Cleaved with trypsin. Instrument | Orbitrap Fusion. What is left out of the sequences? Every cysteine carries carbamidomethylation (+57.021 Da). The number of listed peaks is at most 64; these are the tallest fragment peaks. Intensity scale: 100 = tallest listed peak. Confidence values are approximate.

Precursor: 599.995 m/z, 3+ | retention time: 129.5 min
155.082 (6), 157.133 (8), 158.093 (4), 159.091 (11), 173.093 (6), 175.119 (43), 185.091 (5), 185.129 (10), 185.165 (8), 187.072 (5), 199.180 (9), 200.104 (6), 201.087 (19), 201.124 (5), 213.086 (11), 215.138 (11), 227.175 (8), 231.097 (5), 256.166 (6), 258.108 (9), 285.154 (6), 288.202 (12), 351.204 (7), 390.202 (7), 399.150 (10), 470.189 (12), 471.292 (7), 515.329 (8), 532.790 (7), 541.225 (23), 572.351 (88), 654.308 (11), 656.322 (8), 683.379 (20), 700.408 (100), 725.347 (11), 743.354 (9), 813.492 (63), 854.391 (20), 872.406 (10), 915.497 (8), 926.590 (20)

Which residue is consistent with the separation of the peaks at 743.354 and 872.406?
The match is glutamate (E): gap 129.052, residue mass 129.043.

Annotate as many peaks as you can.
y1 +R 175.119
y2 +I 288.202
y4 +NL 515.329
y5 +G 572.351
y6 +Q 700.408
y7 +L 813.492
b2 +ET 231.097
b8 743.354
b9 +E 872.406
y1-NH3 158.093
y6-NH3 683.379
b2-H2O 213.086
b4-H2O 399.150
b5-H2O 470.189
b6-H2O 541.225
b7-H2O 654.308
b8-H2O 725.347
b9-H2O 854.391
internal-AL-CO 157.133
internal-AE-CO 173.093
internal-AL 185.129
internal-EG 187.072
internal-IL-CO 199.180
internal-GAA 200.104
internal-AE 201.087
internal-IL 227.175
internal-AAL 256.166
internal-EGA 258.108
internal-GNL 285.154

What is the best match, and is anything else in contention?
ETEGAALAEILQGNLIR 0.99

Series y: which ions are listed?
y1, y2, y4, y5, y6 and y7.

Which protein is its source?
YicC family protein (SPO1944, Q5LS26, Ruegeria pomeroyi), residues 152 to 168.

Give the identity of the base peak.
m/z 700.408 = y6; the last 6 residues (QGNLIR), charge 1+.

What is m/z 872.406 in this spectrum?
The m/z 872.406 peak is b9, meaning the first 9 residues (ETEGAALAE), charge 1+.